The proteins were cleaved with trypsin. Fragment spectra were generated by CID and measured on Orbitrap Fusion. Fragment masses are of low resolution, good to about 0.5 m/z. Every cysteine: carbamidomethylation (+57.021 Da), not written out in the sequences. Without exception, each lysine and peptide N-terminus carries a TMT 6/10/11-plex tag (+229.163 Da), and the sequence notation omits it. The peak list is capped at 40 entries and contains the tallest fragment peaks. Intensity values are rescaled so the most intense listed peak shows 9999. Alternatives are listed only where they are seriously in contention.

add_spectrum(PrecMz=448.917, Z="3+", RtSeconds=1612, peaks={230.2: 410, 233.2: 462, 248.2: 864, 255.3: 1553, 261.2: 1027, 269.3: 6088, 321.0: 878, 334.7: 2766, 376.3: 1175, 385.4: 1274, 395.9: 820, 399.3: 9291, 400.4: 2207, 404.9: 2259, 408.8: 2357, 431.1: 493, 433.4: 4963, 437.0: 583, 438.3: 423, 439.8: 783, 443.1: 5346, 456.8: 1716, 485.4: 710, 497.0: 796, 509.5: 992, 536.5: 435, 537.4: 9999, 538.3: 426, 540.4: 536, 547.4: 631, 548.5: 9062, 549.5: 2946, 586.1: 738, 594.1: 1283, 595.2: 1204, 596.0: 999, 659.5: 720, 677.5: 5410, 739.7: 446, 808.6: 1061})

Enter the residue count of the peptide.
Residue count: 8.

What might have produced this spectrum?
{"GLHMEDGK": "99%"}

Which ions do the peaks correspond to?
269.3 = b3++, 334.7 = b4++, 376.3 = y1+, 395.9 = y5-H2O++, 399.3 = b5++, 404.9 = y5++, 433.4 = y2+, 443.1 = precursor-H2O+++, 456.8 = b6++, 485.4 = b7++, 537.4 = b3+, 538.3 = b3+ iso1, 548.5 = y3+, 549.5 = y3+ iso1, 659.5 = y4-H2O+, 677.5 = y4+, 808.6 = y5+

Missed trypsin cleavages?
Zero.